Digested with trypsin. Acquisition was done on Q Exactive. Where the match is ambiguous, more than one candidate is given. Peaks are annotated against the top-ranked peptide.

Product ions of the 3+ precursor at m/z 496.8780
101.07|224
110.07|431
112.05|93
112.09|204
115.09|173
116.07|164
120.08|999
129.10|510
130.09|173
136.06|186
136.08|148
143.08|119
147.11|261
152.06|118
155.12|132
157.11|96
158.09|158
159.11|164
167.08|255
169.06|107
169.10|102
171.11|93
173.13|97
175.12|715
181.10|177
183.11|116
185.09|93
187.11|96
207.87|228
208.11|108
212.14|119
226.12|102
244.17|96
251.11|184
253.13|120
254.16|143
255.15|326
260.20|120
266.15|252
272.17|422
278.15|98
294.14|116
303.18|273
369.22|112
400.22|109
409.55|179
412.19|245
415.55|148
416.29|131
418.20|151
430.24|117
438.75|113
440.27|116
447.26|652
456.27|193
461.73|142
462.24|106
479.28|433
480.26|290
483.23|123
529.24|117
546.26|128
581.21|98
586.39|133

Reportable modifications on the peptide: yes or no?
Yes, it has phosphorylation on S3.

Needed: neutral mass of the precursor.
1487.612 Da, from (m/z − 1.00728) × 3.

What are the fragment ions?
101.07: imm(Q), 112.09: imm(R-NH3), 120.08: imm(F), 157.11: y_1-H2O, 158.09: y_1-NH3, 175.12: y_1, 303.18: y_3, 412.19: b_4-H3PO4, 418.20: y_4, 483.23: b_5-H3PO4, 529.24: y_5-NH3, 546.26: y_5, 581.21: b_5

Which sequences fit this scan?
RDS[+79.9663]AAQSFQDAGR
Match probability: 98%

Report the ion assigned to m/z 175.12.
Identity of m/z 175.12: y_1 - the last residue (R), charge 1+.

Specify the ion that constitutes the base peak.
That peak, m/z 120.08, is imm(F): the immonium ion of phenylalanine.

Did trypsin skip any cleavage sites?
The sequence shows 1: after R1.

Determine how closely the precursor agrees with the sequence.
We calculate m/z 496.8791, so the error is -2.2 ppm.